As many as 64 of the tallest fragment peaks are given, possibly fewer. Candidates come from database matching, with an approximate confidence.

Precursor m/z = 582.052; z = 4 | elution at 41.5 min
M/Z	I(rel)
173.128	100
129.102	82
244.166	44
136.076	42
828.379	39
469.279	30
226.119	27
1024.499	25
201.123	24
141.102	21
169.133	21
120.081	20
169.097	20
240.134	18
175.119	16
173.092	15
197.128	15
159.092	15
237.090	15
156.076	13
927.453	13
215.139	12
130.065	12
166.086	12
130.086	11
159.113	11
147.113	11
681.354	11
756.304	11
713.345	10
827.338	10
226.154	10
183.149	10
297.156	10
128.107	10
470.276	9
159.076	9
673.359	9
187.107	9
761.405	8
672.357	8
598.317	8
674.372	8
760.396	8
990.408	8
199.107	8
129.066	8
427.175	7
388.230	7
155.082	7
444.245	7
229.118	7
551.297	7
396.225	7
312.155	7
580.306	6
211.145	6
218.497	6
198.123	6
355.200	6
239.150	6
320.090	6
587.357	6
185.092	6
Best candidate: TVPAQKAQKWYPVDDEPQPK - high, 90%
Modifications: none | Monoisotopic mass: 2324.1801 Da | Intensity explained: 51% | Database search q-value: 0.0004 | Order not shown by the fragments: T1-V2, P3-Y11, P17-Q18
Fragment annotation: y1-H2O (129.102), y1-NH3 (130.086), immonium Y (136.076), y1 (147.113), immonium W (159.092), a2 (173.128), b2 (201.123), y2-H2O (226.154), y2 (244.166), int. PAQ (297.156), int. PVD (312.155), y3-NH3 (355.200), int. VPAQ (396.225), y4 (469.279), y5-H2O (580.306), y5 (598.317), y6 (713.345), y7 (828.379), y8 (927.453), y9 (1024.499)

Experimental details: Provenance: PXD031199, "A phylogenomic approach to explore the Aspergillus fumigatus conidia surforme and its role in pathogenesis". Enzymatic digestion was performed using trypsin. Recorded on Q Exactive HF.